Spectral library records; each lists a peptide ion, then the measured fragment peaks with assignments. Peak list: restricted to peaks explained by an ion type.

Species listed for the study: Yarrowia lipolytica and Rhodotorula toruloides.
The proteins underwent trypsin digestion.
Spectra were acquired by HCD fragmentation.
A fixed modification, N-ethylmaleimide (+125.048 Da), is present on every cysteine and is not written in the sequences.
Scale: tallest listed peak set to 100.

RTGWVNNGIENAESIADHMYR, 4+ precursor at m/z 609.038
136.07 / 31 immonium Y
434.71 / 13 b8-NH3²⁺
443.22 / 44 b8²⁺
496.73 / 17 y8²⁺
501.26 / 45 b4
561.26 / 17 y9²⁺
572.33 / 14 a5
596.77 / 27 y10²⁺
600.32 / 46 b5
606.28 / 27 y4
653.80 / 31 y11²⁺
709.31 / 41 y12-H2O²⁺
714.37 / 22 b6
718.32 / 100 y12²⁺
721.31 / 17 y5
774.86 / 15 y13²⁺
792.35 / 40 y6
803.37 / 17 y14²⁺
868.41 / 15 b8-NH3
885.43 / 57 b8
992.46 / 32 y8
1121.50 / 15 y9
Confidence: 99%